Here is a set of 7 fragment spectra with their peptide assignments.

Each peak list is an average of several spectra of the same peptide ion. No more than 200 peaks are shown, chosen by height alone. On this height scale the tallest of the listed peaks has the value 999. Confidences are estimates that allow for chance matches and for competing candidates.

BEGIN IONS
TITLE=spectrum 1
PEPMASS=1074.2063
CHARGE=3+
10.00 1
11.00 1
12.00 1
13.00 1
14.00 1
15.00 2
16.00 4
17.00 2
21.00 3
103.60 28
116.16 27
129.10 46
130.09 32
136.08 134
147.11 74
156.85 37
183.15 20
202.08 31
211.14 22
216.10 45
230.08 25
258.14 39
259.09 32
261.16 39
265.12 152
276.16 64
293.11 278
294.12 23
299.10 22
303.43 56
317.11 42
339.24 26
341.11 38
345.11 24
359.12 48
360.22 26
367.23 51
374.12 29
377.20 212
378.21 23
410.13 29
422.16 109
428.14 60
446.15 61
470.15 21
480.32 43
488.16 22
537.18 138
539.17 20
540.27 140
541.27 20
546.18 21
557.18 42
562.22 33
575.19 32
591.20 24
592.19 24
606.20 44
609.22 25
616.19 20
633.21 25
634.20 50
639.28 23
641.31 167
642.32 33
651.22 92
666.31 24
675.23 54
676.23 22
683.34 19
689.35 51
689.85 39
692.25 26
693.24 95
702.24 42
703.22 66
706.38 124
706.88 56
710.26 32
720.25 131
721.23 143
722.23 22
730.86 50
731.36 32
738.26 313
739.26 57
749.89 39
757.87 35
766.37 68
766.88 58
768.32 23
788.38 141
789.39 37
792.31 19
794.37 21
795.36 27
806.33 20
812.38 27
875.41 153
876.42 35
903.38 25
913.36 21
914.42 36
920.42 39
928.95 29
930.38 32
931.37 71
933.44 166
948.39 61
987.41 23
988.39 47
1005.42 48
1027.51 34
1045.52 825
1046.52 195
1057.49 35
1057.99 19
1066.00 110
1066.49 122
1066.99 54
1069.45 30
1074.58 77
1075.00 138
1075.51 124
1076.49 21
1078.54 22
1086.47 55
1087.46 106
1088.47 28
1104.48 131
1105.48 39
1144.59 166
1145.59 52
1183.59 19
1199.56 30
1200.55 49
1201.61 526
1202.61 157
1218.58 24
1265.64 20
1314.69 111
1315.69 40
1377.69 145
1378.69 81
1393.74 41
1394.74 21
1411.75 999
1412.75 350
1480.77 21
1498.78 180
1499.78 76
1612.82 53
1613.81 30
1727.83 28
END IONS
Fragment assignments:
  129.10 y1-H2O
  130.09 y1-NH3
  147.11 y1
  216.10 b2
  261.16 y2
  360.22 y3
  689.35 y12^2
  689.85 y12^2 M+1
  730.86 b13^2
  731.36 b13^2 M+1
  757.87 b14-NH3^2
  766.37 b14^2
  766.88 b14^2 M+1
  903.38 b8-NH3
  920.42 b8
  1078.54 y9
  1377.69 y12
  1378.69 y12 M+1
Leading candidate: NTNFEDAKVLAEQALAQPTTDELM[Oxidation]TLVNK
Certainty: 0.90
Calculated mass: 3219.5969 Da
Bonds covered: 9 of 28
Protein match: Phosphoenolpyruvate-protein phosphotransferase (ptsI, P08839)

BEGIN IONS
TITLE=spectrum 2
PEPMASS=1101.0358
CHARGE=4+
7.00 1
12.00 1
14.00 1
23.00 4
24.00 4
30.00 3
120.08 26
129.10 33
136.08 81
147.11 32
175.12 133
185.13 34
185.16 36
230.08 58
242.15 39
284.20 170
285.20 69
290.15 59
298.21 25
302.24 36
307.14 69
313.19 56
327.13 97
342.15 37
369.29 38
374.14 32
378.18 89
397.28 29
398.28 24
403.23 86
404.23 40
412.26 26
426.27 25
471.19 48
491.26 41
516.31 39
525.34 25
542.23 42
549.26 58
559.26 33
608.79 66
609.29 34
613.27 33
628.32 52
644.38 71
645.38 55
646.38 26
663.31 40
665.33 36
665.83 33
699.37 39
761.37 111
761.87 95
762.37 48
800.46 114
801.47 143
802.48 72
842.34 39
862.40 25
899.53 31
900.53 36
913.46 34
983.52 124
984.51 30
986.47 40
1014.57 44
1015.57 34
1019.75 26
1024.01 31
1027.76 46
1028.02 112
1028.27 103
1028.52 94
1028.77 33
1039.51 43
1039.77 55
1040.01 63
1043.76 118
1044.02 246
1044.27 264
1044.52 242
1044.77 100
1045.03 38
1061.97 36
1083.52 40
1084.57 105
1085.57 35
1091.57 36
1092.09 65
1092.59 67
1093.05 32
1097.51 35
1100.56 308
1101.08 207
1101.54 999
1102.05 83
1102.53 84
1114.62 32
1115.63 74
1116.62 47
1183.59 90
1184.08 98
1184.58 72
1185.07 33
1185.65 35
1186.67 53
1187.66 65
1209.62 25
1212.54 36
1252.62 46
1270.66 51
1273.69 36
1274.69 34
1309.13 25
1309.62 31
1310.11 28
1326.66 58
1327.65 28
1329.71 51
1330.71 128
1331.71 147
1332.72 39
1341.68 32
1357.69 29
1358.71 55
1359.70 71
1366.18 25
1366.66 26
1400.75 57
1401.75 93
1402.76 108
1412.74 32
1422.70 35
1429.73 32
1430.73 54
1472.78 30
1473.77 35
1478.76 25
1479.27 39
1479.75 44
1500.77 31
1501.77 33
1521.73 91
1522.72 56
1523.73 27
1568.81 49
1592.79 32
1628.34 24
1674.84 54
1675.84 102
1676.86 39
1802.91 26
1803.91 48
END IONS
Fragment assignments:
  120.08 immonium F
  129.10 y1-H2O
  136.08 immonium Y
  147.11 y1
  230.08 b2
  307.14 y2
  327.13 b3
  378.18 y3
  491.26 y4
  549.26 y9^2
  628.32 y5
  663.31 y11^2
  699.37 y6
  761.37 y13^2
  761.87 y13^2 M+1
  762.37 y13^2 M+2
  842.34 b8
  1043.76 y39^4
  1044.02 y39^4 M+1
  1044.27 y39^4 M+2
  1044.52 y39^4 M+3
  1097.51 y9
  1183.59 y22^2
  1184.08 y22^2 M+1
  1184.58 y22^2 M+2
  1185.07 y22^2 M+3
  1212.54 y10
  1309.13 y24^2
  1309.62 y24^2 M+1
  1310.11 y24^2 M+2
  1326.66 y37^3
  1429.73 y40^3
  1478.76 y27^2
  1479.27 y27^2 M+1
  1479.75 y27^2 M+2
  1521.73 y13
  1522.72 y13 M+1
  1523.73 y13 M+2
  1592.79 y14
Leading candidate: NDPPM[Oxidation]EAAGFTAQVIILNHPGQISAGYAPVLDC[Carbamidomethyl]HTAHIAC[Carbamidomethyl]K
Certainty: 0.90
Calculated mass: 4400.1140 Da
Bonds covered: 19 of 40

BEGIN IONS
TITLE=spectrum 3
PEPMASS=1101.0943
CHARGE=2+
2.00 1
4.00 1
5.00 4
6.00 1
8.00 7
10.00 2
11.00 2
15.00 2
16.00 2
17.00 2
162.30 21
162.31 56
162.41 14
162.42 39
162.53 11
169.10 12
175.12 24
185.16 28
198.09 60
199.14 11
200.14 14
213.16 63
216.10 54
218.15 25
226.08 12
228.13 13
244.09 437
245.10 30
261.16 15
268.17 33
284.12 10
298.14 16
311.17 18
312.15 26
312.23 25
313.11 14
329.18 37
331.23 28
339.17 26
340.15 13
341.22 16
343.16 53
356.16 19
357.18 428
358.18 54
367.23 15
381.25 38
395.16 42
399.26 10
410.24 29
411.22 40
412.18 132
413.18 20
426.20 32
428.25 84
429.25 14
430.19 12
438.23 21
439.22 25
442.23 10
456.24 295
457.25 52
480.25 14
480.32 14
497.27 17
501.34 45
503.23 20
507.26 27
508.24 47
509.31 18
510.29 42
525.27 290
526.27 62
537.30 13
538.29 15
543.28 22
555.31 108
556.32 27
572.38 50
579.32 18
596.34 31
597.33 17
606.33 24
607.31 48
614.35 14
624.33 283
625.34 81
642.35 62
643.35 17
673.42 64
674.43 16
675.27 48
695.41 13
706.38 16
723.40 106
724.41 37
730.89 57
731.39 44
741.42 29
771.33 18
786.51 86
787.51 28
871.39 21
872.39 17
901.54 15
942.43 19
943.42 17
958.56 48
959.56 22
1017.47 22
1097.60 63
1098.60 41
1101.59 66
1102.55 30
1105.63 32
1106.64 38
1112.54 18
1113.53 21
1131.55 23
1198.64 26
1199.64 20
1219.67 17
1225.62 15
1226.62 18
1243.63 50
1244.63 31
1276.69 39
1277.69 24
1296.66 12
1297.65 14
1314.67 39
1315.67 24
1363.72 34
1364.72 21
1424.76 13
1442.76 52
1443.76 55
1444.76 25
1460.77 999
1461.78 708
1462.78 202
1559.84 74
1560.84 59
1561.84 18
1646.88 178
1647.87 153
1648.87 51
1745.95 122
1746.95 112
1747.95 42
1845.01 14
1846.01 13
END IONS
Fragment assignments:
  185.16 internal-LV-CO
  199.14 internal-VV
  200.14 y2-H2O
  213.16 internal-LV
  216.10 a2
  218.15 y2
  226.08 b2-H2O
  244.09 b2
  245.10 b2 M+1
  312.23 internal-LVV
  329.18 a3
  331.23 y3
  339.17 b3-H2O
  340.15 b3-NH3
  341.22 internal-QLV
  356.16 internal-PSGN
  357.18 b3
  358.18 b3 M+1
  399.26 internal-LVVS
  428.25 a4
  429.25 a4 M+1
  438.23 b4-H2O
  439.22 b4-NH3
  456.24 b4
  457.25 b4 M+1
  501.34 y5
  503.23 internal-PSGNF
  537.30 b5-H2O
  538.29 b5-NH3
  555.31 b5
  556.32 b5 M+1
  572.38 y6
  614.35 a6
  624.33 b6-H2O
  625.34 b6-H2O M+1
  642.35 b6
  643.35 b6 M+1
  673.42 y7
  674.43 y7 M+1
  723.40 b7-H2O
  724.41 b7-H2O M+1
  730.89 y15^2
  731.39 y15^2 M+1
  741.42 b7
  786.51 y8
  787.51 y8 M+1
  901.54 y9
  958.56 y10
  959.56 y10 M+1
  1105.63 y11
  1106.64 y11 M+1
  1219.67 y12
  1225.62 b12-H2O
  1226.62 b12-NH3
  1243.63 b12
  1244.63 b12 M+1
  1276.69 y13
  1277.69 y13 M+1
  1363.72 y14
  1364.72 y14 M+1
  1442.76 y15-H2O
  1443.76 y15-NH3
  1444.76 y15-NH3 M+1
  1460.77 y15
  1461.78 y15 M+1
  1462.78 y15 M+2
  1559.84 y16
  1560.84 y16 M+1
  1561.84 y16 M+2
  1646.88 y17
  1647.87 y17 M+1
  1648.87 y17 M+2
  1745.95 y18
  1746.95 y18 M+1
  1747.95 y18 M+2
  1845.01 y19
  1846.01 y19 M+1
Leading candidate: N[Deamidated]QLVVSVPSGNFGDLTAGLLAK
Certainty: 0.99
Calculated mass: 2200.1739 Da
Bonds covered: 18 of 21
Protein match: Threonine synthase (thrC, P00934)

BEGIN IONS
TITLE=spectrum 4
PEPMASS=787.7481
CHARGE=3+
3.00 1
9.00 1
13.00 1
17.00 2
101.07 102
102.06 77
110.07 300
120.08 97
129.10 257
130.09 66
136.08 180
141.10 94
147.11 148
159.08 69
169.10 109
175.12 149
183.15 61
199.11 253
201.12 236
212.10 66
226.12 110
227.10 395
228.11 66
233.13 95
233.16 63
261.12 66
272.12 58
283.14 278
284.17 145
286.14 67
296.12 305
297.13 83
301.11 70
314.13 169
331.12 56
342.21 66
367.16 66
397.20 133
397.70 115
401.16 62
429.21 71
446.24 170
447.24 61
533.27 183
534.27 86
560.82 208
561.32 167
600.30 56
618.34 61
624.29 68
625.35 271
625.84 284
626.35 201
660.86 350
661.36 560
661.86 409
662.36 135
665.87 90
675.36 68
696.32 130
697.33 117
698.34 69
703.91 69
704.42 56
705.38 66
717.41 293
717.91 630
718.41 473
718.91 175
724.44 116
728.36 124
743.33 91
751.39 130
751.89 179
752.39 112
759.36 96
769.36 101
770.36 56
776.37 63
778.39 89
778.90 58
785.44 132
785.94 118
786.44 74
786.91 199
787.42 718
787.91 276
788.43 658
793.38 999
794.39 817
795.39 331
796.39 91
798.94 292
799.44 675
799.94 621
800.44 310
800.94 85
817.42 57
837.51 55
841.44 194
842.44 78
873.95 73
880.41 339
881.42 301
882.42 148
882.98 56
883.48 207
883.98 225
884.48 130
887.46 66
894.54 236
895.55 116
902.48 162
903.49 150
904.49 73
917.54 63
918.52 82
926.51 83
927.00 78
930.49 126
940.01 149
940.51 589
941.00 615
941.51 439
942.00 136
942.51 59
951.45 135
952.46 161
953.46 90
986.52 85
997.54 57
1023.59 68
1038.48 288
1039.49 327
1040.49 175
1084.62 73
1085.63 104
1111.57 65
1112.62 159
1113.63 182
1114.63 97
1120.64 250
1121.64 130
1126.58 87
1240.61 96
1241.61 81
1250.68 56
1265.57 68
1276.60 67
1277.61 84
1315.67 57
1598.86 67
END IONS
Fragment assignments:
  101.07 immonium Q
  102.06 immonium E
  110.07 immonium H
  129.10 y1-H2O
  130.09 y1-NH3
  147.11 y1
  226.12 b2-NH3
  284.17 y2
  286.14 internal-VGE
  342.21 b3
  401.16 internal-VGEN[Deamidated]
  560.82 y10^2
  561.32 y10^2 M+1
  600.30 b5
  618.34 y11^2
  724.44 y6
  728.36 b6
  751.89 y14-H2O^2
  752.39 y14-H2O^2 M+1
  837.51 y7
  841.44 b7
  842.44 b7 M+1
  894.54 y8
  895.55 y8 M+1
  940.51 b8
  941.51 b8 M+1
  942.51 b8 M+2
  997.54 b9
  1023.59 y9
  1120.64 y10
  1121.64 y10 M+1
  1126.58 b10
Leading candidate: NKVEEQLVGEN[Deamidated]PEGLVDLIHK
Certainty: 0.99
Calculated mass: 2360.2224 Da
Bonds covered: 14 of 20
Protein match: Signal transduction histidine-protein kinase BarA (barA, P0AEC5)

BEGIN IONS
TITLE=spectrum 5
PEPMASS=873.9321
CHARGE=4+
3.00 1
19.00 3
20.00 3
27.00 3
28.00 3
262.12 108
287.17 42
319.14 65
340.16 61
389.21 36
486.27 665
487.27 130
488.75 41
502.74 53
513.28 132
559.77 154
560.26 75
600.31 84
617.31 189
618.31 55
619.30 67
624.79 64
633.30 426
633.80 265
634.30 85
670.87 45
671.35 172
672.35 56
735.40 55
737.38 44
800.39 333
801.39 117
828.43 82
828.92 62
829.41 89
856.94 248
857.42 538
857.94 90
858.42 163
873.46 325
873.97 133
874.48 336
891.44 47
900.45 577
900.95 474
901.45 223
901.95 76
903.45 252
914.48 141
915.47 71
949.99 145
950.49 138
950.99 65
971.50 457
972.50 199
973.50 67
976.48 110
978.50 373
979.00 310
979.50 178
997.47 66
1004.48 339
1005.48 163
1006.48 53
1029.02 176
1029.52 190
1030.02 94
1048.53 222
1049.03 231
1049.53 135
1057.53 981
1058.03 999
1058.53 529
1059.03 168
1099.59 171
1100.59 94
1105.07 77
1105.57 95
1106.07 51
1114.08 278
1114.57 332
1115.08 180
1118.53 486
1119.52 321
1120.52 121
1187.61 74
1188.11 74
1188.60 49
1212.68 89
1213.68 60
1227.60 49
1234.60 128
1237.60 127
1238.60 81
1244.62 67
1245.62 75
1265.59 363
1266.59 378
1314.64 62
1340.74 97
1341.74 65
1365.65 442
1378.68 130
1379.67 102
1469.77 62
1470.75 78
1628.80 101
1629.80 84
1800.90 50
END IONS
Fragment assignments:
  340.16 internal-PGGQ
  389.21 y4
  486.27 y5
  487.27 y5 M+1
  502.74 b9^2
  513.28 b4
  600.31 b5
  617.31 y6
  618.31 y6 M+1
  624.79 b11-H2O^2
  670.87 y14^2
  671.35 b6
  672.35 b6 M+1
  735.40 y15^2
  800.39 b7
  801.39 b7 M+1
  828.43 y17^2
  828.92 y17^2 M+1
  829.41 a8
  856.94 y18^2
  857.42 b8
  858.42 b8 M+1
  891.44 y19-H2O^2
  900.45 y19^2
  900.95 y19^2 M+1
  901.45 y19^2 M+2
  901.95 y19^2 M+3
  914.48 y9
  915.47 y9 M+1
  949.99 y20^2
  950.49 y20^2 M+1
  950.99 y20^2 M+2
  971.50 y10
  972.50 y10 M+1
  973.50 y10 M+2
  976.48 a9
  978.50 y21^2
  979.00 y21^2 M+1
  979.50 y21^2 M+2
  1004.48 b9
  1005.48 b9 M+1
  1006.48 b9 M+2
  1029.02 y22^2
  1029.52 y22^2 M+1
  1030.02 y22^2 M+2
  1048.53 y23-H2O^2
  1049.03 y23-H2O^2 M+1
  1049.53 y23-H2O^2 M+2
  1057.53 y23^2
  1058.03 y23^2 M+1
  1058.53 y23^2 M+2
  1059.03 y23^2 M+3
  1099.59 y11
  1100.59 y11 M+1
  1105.07 y24-H2O^2
  1105.57 y24-H2O^2 M+1
  1106.07 y24-H2O^2 M+2
  1114.08 y24^2
  1114.57 y24^2 M+1
  1115.08 y24^2 M+2
  1187.61 y25^2
  1188.11 y25^2 M+1
  1188.60 y25^2 M+2
  1212.68 y12
  1213.68 y12 M+1
  1340.74 y14
  1341.74 y14 M+1
  1469.77 y15
Leading candidate: NRELSAEGFN[Deamidated]FIGTGVSGGEEGALKGPSIMPGGQK
Certainty: 0.99
Calculated mass: 3491.6991 Da
Bonds covered: 24 of 34
Protein match: 6-phosphogluconate dehydrogenase, decarboxylating (gnd, P00350)

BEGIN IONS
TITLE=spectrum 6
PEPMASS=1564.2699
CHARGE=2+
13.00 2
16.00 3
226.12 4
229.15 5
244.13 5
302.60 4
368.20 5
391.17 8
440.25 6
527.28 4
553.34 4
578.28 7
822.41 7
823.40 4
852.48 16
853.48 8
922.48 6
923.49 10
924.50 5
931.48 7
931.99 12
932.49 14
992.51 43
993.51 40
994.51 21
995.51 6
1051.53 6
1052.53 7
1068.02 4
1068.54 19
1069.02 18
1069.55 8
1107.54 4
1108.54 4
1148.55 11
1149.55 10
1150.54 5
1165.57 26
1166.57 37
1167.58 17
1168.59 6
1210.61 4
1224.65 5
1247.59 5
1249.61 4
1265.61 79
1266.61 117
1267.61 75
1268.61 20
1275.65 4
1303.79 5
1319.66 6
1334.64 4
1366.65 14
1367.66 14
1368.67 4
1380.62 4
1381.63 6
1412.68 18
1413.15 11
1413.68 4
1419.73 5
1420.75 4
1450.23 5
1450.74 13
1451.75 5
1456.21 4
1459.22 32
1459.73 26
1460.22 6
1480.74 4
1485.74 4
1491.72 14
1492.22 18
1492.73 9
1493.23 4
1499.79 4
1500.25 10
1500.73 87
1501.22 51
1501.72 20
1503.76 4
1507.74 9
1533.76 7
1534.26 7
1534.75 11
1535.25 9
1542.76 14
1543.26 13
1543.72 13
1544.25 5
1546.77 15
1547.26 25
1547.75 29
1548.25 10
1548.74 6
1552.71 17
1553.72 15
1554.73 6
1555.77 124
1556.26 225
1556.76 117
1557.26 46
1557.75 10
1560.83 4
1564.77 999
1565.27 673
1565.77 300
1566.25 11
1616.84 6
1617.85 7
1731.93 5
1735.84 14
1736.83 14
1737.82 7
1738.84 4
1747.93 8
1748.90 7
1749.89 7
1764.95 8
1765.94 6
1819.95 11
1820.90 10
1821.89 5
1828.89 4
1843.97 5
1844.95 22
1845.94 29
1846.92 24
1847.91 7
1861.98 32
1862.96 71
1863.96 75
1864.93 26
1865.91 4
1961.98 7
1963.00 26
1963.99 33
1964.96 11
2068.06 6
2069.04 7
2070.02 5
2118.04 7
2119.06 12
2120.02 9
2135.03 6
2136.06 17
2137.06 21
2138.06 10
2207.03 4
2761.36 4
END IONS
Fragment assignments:
  368.20 b3
  578.28 y6
  822.41 y8
  823.40 y8 M+1
  922.48 b8
  923.49 b18-NH3^2
  931.99 b18^2
  932.49 b18^2 M+1
  992.51 y10
  993.51 y10 M+1
  994.51 y10 M+2
  995.51 y10 M+3
  1068.02 y22^2
  1068.54 b21^2
  1107.54 y11
  1108.54 y11 M+1
  1148.55 b11-NH3
  1149.55 b11-NH3 M+1
  1150.54 b11-NH3 M+2
  1165.57 b11
  1166.57 b11 M+1
  1167.58 b11 M+2
  1168.59 b11 M+3
  1210.61 b24-NH3^2
  1247.59 b12-NH3
  1265.61 y13
  1266.61 b25-H2O^2
  1275.65 b25^2
  1380.62 y14
  1381.63 y14 M+1
  1450.23 y29-NH3^2
  1450.74 b14
  1451.75 b14 M+1
  1503.76 b15-H2O
  1555.77 precursor-NH3^2
  1556.26 precursor-NH3^2 M+1
  1556.76 precursor-NH3^2 M+2
  1557.26 precursor-NH3^2 M+3
  1616.84 b16-H2O
  1617.85 b16-NH3
  1747.93 b17
  1748.90 b17 M+1
  1749.89 b17 M+2
  1844.95 b18-H2O
  1845.94 b18-NH3
  1846.92 y19-NH3
  1847.91 y19-NH3 M+1
  1862.96 b18
  1863.96 b18 M+1
  1963.00 y20
  1963.99 y20 M+1
  2118.04 b21-H2O
  2119.06 b21-NH3
  2135.03 y22
  2136.06 b21
  2137.06 b21 M+1
  2138.06 b21 M+2
  2207.03 b22
Leading candidate: NPRPTRAEAGDVAN[Deamidated]AILDGTDAVMLSGESAK
Certainty: 0.90
Calculated mass: 3126.5252 Da
Bonds covered: 12 of 30
Protein match: Pyruvate kinase I (pykF, P0AD61)

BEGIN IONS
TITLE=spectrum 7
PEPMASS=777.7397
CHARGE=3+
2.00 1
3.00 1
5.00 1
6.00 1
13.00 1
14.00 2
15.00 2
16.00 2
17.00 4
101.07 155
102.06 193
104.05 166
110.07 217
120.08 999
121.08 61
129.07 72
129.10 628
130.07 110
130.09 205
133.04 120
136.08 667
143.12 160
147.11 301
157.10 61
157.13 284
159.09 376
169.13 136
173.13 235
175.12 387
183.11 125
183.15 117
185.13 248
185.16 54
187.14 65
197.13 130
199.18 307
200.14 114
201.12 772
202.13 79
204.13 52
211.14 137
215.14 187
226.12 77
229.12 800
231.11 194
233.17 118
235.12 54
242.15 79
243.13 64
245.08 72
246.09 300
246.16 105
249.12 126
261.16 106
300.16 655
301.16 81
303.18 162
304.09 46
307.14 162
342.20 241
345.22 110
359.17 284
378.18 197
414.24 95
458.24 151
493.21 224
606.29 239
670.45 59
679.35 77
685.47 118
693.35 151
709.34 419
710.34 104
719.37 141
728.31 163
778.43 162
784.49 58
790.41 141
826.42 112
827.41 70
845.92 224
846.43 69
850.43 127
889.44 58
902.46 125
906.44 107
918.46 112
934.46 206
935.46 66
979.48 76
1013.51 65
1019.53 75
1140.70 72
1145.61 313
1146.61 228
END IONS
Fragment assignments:
  101.07 immonium Q
  104.05 immonium M
  129.10 y1-H2O
  130.09 y1-NH3
  133.04 immonium C(cam)
  147.11 y1
  246.09 b2
  307.14 y2
  359.17 b3
  378.18 y3
  458.24 b4
  493.21 y4
  606.29 y5
  719.37 y6
  790.41 y7
  918.46 y8
Leading candidate: MNIVVLISGN[Deamidated]GSNLQAIIDAC[Carbamidomethyl]K
Certainty: 0.90
Lower-ranked matches: MNIVVLISGNGSN[Deamidated]LQAIIDAC[Carbamidomethyl]K (0.05)
Localization is not certain.
Calculated mass: 2330.1974 Da
Bonds covered: 11 of 21
Protein match: Phosphoribosylglycinamide formyltransferase (purN, P08179)

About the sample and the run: The sample was taken from Escherichia coli. MS2 fragmentation method: HCD.